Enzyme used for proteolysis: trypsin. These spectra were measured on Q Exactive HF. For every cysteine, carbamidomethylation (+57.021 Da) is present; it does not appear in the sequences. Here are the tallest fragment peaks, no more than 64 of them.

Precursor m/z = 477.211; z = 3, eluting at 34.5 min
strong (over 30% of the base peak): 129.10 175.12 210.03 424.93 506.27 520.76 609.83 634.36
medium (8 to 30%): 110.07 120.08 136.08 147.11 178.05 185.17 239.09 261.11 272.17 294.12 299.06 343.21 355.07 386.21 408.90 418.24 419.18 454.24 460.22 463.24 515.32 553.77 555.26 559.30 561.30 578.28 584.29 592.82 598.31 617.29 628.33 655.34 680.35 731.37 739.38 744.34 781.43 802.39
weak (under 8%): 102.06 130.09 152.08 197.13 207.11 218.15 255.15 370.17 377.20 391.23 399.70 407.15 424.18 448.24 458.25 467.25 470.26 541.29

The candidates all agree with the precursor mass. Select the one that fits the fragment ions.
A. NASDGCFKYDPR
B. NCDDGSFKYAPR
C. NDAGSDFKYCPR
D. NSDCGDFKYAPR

The answer is B, NCDDGSFKYAPR.

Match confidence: very strong
Labelled peaks:
120.08	immonium F
136.08	immonium Y
175.12	y1
255.15	y2-17
272.17	y2
343.21	y3
391.23	y6^2
454.24	y8-18^2
463.24	y8^2
506.27	y4
520.76	y9^2
578.28	y10^2
634.36	y5
781.43	y6